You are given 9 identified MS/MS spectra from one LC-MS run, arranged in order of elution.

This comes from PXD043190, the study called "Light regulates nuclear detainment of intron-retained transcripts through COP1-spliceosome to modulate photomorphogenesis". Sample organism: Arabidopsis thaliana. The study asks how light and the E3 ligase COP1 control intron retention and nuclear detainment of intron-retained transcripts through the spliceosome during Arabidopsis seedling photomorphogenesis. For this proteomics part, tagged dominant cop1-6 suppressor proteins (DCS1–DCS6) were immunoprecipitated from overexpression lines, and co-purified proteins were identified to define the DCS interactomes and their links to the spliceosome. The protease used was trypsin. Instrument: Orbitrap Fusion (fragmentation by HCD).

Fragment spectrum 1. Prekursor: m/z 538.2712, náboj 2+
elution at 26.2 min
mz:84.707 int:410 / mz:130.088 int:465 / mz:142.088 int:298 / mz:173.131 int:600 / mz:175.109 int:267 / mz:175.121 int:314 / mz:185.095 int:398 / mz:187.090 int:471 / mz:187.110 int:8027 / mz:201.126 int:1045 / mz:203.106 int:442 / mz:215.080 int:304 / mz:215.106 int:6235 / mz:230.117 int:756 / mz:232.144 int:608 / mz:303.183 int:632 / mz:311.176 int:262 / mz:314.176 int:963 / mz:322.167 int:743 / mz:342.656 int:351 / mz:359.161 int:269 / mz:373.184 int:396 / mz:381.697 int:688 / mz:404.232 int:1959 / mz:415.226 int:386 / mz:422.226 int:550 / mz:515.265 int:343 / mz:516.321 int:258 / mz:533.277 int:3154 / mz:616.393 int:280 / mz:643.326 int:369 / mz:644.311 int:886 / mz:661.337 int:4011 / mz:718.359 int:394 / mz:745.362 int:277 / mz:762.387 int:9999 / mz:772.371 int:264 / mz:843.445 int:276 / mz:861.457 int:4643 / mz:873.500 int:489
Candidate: DVVTQETAGR 99%
Elemental formula: C43H74N14O18; Precursor mass error: -2.5 ppm; Bonds covered: 8 of 9; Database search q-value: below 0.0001
Fragment assignments: y1 (175.121); y2 (232.144); y3 (303.183); y4 (404.232); y5 (533.277); y6 (661.337); y7 (762.387); y7++ (381.697); y8 (861.457); b2 (215.106); b3 (314.176); b4 (415.226); y5-H2O (515.265); y6-H2O (643.326); y6-NH3 (644.311); y6-H2O++ (322.167); y7-NH3 (745.362); y7-NH3++ (373.184); y8-H2O (843.445); y8-H2O++ (422.226); a2 (187.110); internal-VT-CO (173.131); internal-VT (201.126); internal-TQ (230.117); internal-TQE (359.161)

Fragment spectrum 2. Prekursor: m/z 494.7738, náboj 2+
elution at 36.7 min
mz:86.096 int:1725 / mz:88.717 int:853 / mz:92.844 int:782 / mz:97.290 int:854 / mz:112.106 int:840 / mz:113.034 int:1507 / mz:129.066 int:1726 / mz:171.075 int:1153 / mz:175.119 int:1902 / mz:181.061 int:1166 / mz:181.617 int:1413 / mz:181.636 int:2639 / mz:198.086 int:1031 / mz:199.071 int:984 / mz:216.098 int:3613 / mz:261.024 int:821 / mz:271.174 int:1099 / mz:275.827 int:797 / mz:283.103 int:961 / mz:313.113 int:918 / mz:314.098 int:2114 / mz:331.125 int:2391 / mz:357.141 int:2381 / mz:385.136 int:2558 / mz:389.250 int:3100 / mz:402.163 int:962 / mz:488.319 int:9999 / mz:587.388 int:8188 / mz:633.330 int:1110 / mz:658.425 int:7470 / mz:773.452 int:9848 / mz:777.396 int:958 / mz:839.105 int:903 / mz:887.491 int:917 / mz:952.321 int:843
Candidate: TNDAVVTLR 99%
Elemental formula: C41H73N13O15; Precursor mass error: -1.9 ppm; Bonds covered: 7 of 8; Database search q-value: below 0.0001
Fragment assignments: y1 (175.119); y3 (389.250); y4 (488.319); y5 (587.388); y6 (658.425); y7 (773.452); y8 (887.491); b2 (216.098); b3 (331.125); b4 (402.163); y2-NH3 (271.174); b2-H2O (198.086); b2-NH3 (199.071); b3-H2O (313.113); b3-NH3 (314.098); b4-NH3 (385.136); Imm-L/I (86.096)

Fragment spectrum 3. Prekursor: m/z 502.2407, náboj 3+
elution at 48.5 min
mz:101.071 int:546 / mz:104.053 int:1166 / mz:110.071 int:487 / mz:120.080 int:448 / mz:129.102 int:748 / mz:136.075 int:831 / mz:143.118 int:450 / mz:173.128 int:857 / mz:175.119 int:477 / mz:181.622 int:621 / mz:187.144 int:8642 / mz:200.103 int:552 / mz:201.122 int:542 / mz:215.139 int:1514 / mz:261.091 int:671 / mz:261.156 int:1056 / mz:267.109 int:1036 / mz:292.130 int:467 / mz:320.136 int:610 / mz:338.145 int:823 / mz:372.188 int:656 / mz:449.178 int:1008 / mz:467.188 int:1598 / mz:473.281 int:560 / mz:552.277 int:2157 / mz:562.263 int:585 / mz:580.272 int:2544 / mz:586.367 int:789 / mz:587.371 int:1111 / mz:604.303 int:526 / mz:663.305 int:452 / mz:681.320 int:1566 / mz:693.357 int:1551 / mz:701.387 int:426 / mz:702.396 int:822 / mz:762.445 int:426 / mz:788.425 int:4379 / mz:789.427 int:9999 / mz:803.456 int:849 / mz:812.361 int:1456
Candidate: EHAELLMEYQNK 99%
Elemental formula: C65H101N17O22S; Precursor mass error: -1.7 ppm; Bonds covered: 8 of 11; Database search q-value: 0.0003
Fragment assignments: y2 (261.156); y4 (552.277); y5 (681.320); y6 (812.361); b2 (267.109); b3 (338.145); b4 (467.188); b5 (580.272); b6 (693.357); y1-H2O (129.102); y3-NH3 (372.188); y5-H2O (663.305); b3-H2O (320.136); b4-H2O (449.178); b5-H2O (562.263); Imm-Q (101.071); Imm-M (104.053); Imm-H (110.071); Imm-Y (136.075)

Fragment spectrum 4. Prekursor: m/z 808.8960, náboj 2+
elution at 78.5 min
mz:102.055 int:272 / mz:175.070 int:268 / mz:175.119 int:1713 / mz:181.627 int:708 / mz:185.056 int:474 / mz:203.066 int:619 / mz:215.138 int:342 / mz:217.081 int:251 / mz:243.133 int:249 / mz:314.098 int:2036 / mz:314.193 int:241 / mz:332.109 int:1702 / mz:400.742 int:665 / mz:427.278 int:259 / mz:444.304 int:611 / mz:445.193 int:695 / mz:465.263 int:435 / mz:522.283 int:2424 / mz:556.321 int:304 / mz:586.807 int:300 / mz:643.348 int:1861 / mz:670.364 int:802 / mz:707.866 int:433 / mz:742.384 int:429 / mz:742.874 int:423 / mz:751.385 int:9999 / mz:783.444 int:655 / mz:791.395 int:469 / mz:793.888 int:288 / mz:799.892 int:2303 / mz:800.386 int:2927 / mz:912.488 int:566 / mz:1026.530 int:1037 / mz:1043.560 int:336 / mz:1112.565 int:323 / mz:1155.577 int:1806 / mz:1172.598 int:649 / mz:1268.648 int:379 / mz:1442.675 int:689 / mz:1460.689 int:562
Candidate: DSEIENELNELRR 99%
Elemental formula: C65H109N21O27; Precursor mass error: -1.7 ppm; Bonds covered: 9 of 12; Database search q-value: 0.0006
Fragment assignments: y1 (175.119); y3 (444.304); y6++ (400.742); y7++ (465.263); y8 (1043.560); y8++ (522.283); y9 (1172.598); y9++ (586.807); y10++ (643.348); y11++ (707.866); y12++ (751.385); b2 (203.066); b3 (332.109); b4 (445.193); b12 (1442.675); y2-NH3 (314.193); y3-NH3 (427.278); y4-NH3 (556.321); y5-NH3 (670.364); y6-NH3 (783.444); y7-NH3 (912.488); y8-NH3 (1026.530); y9-NH3 (1155.577); y12-H2O++ (742.384); y12-NH3++ (742.874); b2-H2O (185.056); b3-H2O (314.098); a2 (175.070); prec-H2O++ (799.892); prec-NH3++ (800.386); internal-EI-CO (215.138); internal-SE (217.081); internal-EI (243.133); Imm-E (102.055)

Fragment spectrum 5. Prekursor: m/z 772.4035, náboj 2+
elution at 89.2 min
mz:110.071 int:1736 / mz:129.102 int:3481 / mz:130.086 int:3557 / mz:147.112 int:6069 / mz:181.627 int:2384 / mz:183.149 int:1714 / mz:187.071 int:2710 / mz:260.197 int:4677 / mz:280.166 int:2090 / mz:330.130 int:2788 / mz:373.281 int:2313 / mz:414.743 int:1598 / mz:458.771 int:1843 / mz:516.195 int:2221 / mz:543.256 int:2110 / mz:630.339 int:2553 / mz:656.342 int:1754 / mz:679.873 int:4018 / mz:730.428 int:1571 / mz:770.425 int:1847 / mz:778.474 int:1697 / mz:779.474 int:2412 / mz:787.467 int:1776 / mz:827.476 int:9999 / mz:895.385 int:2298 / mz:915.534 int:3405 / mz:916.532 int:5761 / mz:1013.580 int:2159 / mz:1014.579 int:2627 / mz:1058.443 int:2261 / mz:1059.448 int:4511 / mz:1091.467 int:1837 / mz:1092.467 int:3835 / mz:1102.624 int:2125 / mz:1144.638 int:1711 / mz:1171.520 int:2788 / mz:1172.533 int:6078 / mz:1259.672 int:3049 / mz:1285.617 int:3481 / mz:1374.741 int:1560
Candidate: ADVDDIHEYLLLK 99%
Elemental formula: C70H110N16O23; Precursor mass error: -0.3 ppm; Bonds covered: 9 of 12; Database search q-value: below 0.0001
Fragment assignments: y1 (147.112); y2 (260.197); y3 (373.281); y6 (778.474); y7 (915.534); b2 (187.071); b5 (516.195); b8 (895.385); b9 (1058.443); b10 (1171.520); y1-H2O (129.102); y1-NH3 (130.086); internal-DVD (330.130); internal-IHEY (543.256); Imm-H (110.071)

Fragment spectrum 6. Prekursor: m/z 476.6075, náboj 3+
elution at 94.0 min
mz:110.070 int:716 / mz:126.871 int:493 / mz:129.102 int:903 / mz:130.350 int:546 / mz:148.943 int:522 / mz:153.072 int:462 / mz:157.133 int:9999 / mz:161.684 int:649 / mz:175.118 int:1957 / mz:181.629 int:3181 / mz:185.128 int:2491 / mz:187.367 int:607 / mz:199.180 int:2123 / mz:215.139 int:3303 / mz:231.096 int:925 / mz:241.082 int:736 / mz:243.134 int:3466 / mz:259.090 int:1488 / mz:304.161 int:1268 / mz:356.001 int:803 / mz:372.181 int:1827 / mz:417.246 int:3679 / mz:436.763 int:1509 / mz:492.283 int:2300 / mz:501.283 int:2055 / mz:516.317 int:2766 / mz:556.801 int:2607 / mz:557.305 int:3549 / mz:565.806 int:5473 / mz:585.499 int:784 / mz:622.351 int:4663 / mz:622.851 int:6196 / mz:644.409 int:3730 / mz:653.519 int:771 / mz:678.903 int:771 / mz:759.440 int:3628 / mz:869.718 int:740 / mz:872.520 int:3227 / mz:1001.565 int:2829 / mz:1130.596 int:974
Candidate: ALIEELDKVIER 99%
Elemental formula: C63H110N16O21; Precursor mass error: -1.7 ppm; Bonds covered: 11 of 11; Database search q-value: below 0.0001
Fragment assignments: y1 (175.118); y2 (304.161); y3 (417.246); y4 (516.317); y5 (644.409); y6 (759.440); y7 (872.520); y7++ (436.763); y8 (1001.565); y8++ (501.283); y9 (1130.596); y9++ (565.806); y10++ (622.351); y11++ (678.903); b2 (185.128); y8-H2O++ (492.283); y9-H2O++ (556.801); a2 (157.133); internal-IE-CO (215.139); internal-EE-CO (231.096); internal-EE-H2O (241.082); internal-IE (243.134); internal-EE (259.090); y9-H2O++ isotope (557.305); y10++ isotope (622.851)

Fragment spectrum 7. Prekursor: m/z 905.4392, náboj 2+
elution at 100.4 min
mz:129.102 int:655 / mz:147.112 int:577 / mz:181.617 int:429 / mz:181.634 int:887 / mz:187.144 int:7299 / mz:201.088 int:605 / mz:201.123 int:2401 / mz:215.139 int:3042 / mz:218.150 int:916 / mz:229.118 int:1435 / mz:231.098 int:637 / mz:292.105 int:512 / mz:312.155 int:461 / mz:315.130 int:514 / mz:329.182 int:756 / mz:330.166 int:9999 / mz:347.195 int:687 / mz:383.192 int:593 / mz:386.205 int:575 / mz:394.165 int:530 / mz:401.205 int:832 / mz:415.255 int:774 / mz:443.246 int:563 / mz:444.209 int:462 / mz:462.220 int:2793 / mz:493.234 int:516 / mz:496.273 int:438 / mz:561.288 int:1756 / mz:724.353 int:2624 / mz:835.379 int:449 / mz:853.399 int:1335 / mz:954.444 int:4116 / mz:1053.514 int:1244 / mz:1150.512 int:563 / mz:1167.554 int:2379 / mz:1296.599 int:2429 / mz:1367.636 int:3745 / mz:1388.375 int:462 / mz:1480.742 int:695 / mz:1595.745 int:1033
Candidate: TLDIAENVTEYVDEAK 99%
Elemental formula: C78H124N18O31; Precursor mass error: -2.3 ppm; Bonds covered: 14 of 15; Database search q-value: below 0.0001
Fragment assignments: y1 (147.112); y2 (218.150); y3 (347.195); y4 (462.220); y5 (561.288); y6 (724.353); y7 (853.399); y8 (954.444); y9 (1053.514); y10 (1167.554); y11 (1296.599); y12 (1367.636); y14 (1595.745); b2 (215.139); b3 (330.166); b4 (443.246); y1-H2O (129.102); y2-NH3 (201.123); y3-H2O (329.182); y4-H2O (444.209); y7-H2O (835.379); b3-H2O (312.155); b5-H2O (496.273); a2 (187.144); a4 (415.255); internal-AE (201.088); internal-LD (229.118); internal-TE (231.098); internal-AEN (315.130); internal-VTEY (493.234)

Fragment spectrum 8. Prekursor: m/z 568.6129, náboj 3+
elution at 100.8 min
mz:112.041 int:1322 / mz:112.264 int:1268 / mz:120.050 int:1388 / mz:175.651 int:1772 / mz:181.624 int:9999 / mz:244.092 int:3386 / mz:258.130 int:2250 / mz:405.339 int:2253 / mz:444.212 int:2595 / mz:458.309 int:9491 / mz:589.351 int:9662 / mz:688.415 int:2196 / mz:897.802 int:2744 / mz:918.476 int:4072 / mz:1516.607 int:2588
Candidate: NEVTAGDVDDVMGILR 90%
Elemental formula: C70H118N20O27S; Precursor mass error: -1.6 ppm; Bonds covered: 6 of 15; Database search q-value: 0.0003
Fragment assignments: y4 (458.309); y5 (589.351); y6 (688.415); y8 (918.476); b2 (244.092); b4 (444.212)

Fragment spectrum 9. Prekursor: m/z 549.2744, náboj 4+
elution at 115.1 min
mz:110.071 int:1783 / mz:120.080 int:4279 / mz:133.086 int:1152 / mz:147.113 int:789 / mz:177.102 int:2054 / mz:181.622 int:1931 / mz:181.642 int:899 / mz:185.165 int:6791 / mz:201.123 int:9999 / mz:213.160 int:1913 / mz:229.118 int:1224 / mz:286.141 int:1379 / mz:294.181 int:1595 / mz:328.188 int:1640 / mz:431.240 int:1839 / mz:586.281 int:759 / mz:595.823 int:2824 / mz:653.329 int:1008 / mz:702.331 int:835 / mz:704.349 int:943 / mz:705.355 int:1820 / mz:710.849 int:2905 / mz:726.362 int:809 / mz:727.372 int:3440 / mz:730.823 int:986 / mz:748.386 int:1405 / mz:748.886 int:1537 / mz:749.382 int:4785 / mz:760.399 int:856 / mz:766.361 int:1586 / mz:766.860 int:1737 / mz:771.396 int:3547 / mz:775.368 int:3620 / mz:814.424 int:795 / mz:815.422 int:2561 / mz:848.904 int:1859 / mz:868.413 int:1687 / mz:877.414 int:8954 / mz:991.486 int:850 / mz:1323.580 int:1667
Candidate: LVDLGFEDDIREVFDHFK 99%
Elemental formula: C101H148N24O31; Precursor mass error: -2.6 ppm; Bonds covered: 11 of 17; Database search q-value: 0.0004; Organism: Arabidopsis thaliana
Fragment assignments: y1 (147.113); y2 (294.181); y3 (431.240); y9++ (595.823); y10++ (653.329); y11++ (710.849); y12++ (775.368); y13++ (848.904); y14++ (877.414); b2 (213.160); b3 (328.188); y11-NH3++ (702.331); y12-H2O++ (766.361); y12-NH3++ (766.860); y14-H2O++ (868.413); a2 (185.165); internal-DL-CO (201.123); internal-DL (229.118); internal-DLG (286.141); Imm-H (110.071); Imm-F (120.080)